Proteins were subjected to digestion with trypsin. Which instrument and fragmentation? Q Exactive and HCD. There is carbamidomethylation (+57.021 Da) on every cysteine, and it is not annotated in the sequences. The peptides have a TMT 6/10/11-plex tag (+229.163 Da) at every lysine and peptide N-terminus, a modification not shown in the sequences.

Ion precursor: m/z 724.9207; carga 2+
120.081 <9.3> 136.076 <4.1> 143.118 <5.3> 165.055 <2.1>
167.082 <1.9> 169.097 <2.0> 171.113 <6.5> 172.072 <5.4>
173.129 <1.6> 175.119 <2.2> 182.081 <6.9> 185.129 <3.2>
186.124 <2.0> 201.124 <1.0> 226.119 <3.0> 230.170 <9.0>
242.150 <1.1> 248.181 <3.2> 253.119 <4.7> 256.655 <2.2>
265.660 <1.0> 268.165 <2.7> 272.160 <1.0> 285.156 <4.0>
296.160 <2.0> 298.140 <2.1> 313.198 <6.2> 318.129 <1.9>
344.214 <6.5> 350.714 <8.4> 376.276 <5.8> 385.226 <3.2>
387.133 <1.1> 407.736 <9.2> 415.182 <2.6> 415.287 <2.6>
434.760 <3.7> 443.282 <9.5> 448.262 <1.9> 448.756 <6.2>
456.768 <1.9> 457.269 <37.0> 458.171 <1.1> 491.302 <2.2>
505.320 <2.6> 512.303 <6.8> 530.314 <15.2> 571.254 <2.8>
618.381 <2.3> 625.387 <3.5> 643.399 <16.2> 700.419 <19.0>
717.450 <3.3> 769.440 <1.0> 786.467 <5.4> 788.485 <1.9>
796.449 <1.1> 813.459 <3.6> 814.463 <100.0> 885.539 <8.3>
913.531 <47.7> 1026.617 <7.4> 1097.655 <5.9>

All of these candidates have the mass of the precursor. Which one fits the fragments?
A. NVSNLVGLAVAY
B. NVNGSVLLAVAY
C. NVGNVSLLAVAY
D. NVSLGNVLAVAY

The answer is NVSLGNVLAVAY, option D. Ion matches (b and y): 8 for A, 7 for B, 7 for C and 11 for D.

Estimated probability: 99%
Interpreted peaks: imm Y (136.076), internal LG-CO (143.118), internal LG (171.113), internal GN (172.072), internal SL-CO (173.129), y1 (182.081), internal LA (185.129), internal SL (201.124), intact tag (230.170), internal AVA (242.150), y2 (253.119), internal LGN (285.156), b1 (344.214), a2 (415.287), b2 (443.282), b3-H2O (512.303), b3 (530.314), b4-H2O (625.387), b4 (643.399), b5 (700.419), a6 (786.467), b6-H2O (796.449), b6 (814.463), a7 (885.539), b7 (913.531), b8 (1026.617), b9 (1097.655)